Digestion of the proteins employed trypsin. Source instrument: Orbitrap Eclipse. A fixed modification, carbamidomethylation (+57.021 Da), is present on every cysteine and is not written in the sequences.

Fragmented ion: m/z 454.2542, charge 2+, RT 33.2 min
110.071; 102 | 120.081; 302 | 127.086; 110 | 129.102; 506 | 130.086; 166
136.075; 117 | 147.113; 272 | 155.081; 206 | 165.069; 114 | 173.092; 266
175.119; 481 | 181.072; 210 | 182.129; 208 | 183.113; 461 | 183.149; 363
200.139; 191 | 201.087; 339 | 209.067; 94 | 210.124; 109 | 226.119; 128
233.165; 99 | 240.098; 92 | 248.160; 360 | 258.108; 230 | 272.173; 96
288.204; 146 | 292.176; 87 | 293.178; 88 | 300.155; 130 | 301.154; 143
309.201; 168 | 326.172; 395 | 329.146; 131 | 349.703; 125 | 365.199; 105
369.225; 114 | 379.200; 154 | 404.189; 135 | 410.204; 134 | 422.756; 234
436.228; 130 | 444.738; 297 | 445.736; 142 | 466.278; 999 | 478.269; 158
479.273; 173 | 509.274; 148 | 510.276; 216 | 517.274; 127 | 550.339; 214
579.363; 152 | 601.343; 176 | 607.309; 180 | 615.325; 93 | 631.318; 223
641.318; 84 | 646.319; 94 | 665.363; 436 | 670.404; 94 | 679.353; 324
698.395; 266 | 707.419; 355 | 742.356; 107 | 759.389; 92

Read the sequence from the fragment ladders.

The precursor, m/z 454.2542 with charge state 2+, has neutral mass 906.494 Da.

y ladder, starting at 19.018 for water plus a proton, read from the C-terminus:
y1 175.119: +156.101 = R
y2 272.173: +97.054 = P
y3 369.225: +97.052 = P
y4 466.278: +97.053 = P
y5 579.363: +113.085 = L/I
y? 707.419: +128.056 = a gap, perhaps Q, or A + G
Last y ion to whole peptide (MH+): 200.08 = a gap, perhaps A + E

b series, N-terminal end first, starting from the mass of a proton (1.007):
b2 201.087: +200.080 = a gap, perhaps A + E
b3 258.108: +57.021 = G
b4 329.146: +71.038 = A

Putting the steps together: <gap 200.080>GALPPPR. This is not a full sequence. L is written for L/I.

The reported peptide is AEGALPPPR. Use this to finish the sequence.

200.080 Da is AE, whose residues add up to 200.080.
Its calculated mass is 906.492 Da, and the precursor gives 906.494.

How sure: high, 99%
Assignments:
173.092  a2
175.119  y1
201.087  b2
240.098  b3-H2O
258.108  b3
272.173  y2
329.146  b4
369.225  y3
445.736  prec-NH3^2
466.278  y4
579.363  y5
707.419  y7